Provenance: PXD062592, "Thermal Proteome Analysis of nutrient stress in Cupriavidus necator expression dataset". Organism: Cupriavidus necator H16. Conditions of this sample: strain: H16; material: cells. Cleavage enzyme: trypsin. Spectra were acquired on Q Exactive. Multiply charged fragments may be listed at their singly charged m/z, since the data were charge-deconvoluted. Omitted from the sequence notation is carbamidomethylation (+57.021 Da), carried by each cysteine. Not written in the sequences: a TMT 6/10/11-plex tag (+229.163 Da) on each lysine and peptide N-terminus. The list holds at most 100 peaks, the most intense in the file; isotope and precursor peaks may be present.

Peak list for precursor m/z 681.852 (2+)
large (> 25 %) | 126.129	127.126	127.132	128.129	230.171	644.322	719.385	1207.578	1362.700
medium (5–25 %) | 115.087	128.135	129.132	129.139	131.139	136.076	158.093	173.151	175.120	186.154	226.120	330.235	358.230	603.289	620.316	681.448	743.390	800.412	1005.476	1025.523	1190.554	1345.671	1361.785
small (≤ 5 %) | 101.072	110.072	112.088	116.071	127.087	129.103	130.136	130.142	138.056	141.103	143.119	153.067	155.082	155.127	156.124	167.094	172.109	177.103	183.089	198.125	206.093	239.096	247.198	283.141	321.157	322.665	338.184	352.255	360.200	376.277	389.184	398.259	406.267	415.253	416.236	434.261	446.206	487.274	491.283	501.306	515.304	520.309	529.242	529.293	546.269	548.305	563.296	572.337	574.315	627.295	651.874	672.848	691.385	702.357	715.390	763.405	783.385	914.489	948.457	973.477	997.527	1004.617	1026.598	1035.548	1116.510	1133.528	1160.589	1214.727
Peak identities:
mz,ion
1362.700,precursor
127.126,reporter
126.129,reporter
127.132,reporter
230.171,intact tag
644.322,b4
719.385,y6
128.129,reporter
800.412,b6
175.120,y1
1005.476,y9
743.390,b5
358.230,b1
330.235,a1
136.076,Imm-Y
129.132,reporter
128.135,reporter
131.139,reporter
129.139,reporter
603.289,y5-NH3
620.316,y5
158.093,y1-NH3
1025.523,b8
130.142,reporter
546.269,y4-NH3
101.072,Imm-Q
112.088,Imm-R-NH3
130.136,reporter
338.184,y2
415.253,b2
321.157,y2-NH3
283.141,int(GPQ)
360.200,y6++
563.296,y4
948.457,y8
997.527,a8
529.293,b3
702.357,y6-NH3
672.848,precursor-H2O++
389.184,int(PQY)
627.295,b4-NH3
783.385,b6-NH3
446.206,int(GPQY)
Rank 1: QGNDVGPQYR (very strong, 99%)
Calculated mass: 1361.6891 Da
Bond coverage: 8 of 9
From protein: Peptide methionine sulfoxide reductase MsrA (msrA, Q0K7Y7)
Protein's organism: Cupriavidus necator
Order not fixed by the main ion series: P7-Q8